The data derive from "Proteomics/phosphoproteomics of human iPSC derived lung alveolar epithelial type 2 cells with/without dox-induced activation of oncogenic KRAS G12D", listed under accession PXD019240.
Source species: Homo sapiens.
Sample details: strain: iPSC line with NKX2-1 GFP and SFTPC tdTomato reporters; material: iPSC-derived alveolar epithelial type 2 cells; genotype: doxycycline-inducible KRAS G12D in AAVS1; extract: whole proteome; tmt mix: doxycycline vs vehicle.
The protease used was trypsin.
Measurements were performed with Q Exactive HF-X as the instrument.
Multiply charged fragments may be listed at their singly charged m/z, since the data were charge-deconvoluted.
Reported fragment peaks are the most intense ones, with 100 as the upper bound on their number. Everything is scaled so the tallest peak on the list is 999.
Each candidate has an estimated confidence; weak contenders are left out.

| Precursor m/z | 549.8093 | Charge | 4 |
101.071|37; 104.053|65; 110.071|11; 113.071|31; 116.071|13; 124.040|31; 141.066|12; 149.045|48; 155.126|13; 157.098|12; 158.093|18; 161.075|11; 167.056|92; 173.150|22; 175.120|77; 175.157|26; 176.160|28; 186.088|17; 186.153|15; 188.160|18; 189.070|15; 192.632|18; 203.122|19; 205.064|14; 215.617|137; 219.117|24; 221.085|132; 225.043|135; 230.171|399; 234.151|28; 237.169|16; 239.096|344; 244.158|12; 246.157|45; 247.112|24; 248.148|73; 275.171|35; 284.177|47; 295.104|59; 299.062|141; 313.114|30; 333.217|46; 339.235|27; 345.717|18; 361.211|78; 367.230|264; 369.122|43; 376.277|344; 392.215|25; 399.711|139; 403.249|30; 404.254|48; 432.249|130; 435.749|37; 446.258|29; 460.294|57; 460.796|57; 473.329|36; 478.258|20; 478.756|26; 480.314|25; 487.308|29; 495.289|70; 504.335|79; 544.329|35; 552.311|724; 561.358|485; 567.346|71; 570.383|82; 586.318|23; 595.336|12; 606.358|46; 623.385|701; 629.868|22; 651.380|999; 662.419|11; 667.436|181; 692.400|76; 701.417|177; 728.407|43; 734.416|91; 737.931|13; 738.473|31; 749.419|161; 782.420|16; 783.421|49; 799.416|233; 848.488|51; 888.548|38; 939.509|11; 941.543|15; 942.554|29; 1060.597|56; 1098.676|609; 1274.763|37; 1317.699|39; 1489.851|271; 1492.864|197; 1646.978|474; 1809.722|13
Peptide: [TMT6plex]-HLSIAQEQGDK[TMT6plex]VGEAR
Probability: 0.90
Modifications: a TMT 6/10/11-plex tag on the N-terminus and a TMT 6/10/11-plex tag on K11
Molecular formula: C88[13C]8H160N26[15N]2O30
Share of listed intensity explained: 12%
Cleavages seen: 8 of 15
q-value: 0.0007
Observed mass: 2195.208 Da
Order taken from the database: I4-Q6, E7-Q8, G9-D10, K11-E14
Ions assigned:
101.07  immonium Q
110.07  immonium H
158.09  y1-NH3
175.12  y1
230.17  whole tag
246.16  y2
275.17  b3-H2O(2+)
284.18  b3(2+)
339.24  a1
367.23  b1
480.31  b2
567.35  b3
586.32  y9-NH3(2+)
662.42  b4-H2O
888.55  y6
1060.60  y8
1317.70  y10